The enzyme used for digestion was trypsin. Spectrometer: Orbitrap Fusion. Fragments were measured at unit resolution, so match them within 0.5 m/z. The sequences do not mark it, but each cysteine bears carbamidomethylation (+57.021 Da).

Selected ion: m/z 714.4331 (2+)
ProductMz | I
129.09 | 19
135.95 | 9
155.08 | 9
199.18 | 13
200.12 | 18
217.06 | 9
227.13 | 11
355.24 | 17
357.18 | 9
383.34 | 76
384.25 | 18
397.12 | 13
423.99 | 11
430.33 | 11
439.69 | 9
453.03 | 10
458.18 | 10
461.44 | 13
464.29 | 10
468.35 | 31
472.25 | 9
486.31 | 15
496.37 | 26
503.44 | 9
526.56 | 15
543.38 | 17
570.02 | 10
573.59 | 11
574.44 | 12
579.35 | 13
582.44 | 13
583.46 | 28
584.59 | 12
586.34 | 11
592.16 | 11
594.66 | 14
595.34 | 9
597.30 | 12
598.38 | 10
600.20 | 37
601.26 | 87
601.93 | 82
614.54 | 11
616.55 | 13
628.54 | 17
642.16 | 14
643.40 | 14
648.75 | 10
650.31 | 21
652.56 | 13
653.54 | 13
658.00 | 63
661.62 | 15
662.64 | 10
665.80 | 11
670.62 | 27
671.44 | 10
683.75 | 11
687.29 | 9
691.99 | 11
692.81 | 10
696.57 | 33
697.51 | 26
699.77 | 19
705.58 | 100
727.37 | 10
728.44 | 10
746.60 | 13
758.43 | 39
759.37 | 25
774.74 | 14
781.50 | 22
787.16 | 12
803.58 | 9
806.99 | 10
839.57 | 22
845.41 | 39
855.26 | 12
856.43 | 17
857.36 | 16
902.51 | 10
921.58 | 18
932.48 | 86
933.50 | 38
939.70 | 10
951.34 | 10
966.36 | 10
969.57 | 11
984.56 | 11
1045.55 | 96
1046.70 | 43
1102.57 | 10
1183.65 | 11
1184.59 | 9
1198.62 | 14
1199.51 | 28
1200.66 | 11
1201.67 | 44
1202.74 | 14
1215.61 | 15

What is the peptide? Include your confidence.
- LLRLSSKPARMR (prob. 95%)

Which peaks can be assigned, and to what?
705.58 p-18(2+); 1045.55 y_9; 601.26 y_10(2+); 932.48 y_8; 383.34 b_3; 658.00 y_11(2+); 1201.67 y_10; 1046.70 y_9 iso1; 758.43 y_6; 845.41 y_7; 933.50 y_8 iso1; 468.35 a_4; 583.46 b_5; 496.37 b_4; 759.37 y_6 iso1; 781.50 b_7-17; 384.25 b_3 iso1; 355.24 a_3; 1202.74 y_10 iso1; 199.18 a_2; 584.59 b_5 iso1; 227.13 b_2; 1183.65 y_10-18; 1184.59 y_10-18 iso1

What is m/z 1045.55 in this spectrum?
The signal at m/z 1045.55 corresponds to y_9, namely the last 9 residues (LSSKPARMR), charge 1+.

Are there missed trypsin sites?
missed=2; after R3 and R10.